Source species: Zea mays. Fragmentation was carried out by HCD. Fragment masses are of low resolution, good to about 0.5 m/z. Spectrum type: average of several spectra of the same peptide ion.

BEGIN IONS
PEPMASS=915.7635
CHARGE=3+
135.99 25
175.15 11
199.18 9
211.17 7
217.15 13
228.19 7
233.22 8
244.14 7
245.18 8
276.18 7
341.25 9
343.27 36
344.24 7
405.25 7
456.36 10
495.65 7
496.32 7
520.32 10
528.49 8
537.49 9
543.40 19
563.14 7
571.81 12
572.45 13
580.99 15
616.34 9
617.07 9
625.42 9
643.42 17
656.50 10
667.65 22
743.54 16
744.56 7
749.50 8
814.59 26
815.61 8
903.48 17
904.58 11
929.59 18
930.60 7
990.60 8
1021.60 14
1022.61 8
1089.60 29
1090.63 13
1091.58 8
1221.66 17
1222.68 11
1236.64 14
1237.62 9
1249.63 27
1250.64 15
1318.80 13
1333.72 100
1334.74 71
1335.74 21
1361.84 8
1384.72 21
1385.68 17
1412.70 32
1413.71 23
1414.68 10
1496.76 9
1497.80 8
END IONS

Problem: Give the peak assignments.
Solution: Y immonium 135.99, y1 175.15, b2-NH3 211.17, y3 343.27, y4 456.36, b9^2+ 495.65, y5 543.40, b12-H2O^2+ 616.34, b12^2+ or b6-H2O 625.42, b6 643.42, y6 656.50, y12^2+ 667.65, y7 743.54, y7 13C 744.56, y8 814.59, y8 13C 815.61, b8 903.48, b8 13C 904.58, y9 929.59, y9 13C 930.60, b9 990.60, y10 1089.60, y10 13C 1090.63, y11 1236.64, y11 13C 1237.62, b12 1249.63, y12 1333.72, y12 13C 1334.74, b13 1412.70, b13 13C 1413.71, y13 1496.76, y13 13C 1497.80

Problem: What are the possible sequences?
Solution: ARPC[Carbamidomethyl]ASPYSTSAYPFC[Carbamidomethyl]DASLSIPAR
Confidence: 99%
Next best: none found

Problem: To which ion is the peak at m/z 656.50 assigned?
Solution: The peak at m/z 656.50 is y6: the last 6 residues (LSIPAR), charge 1+.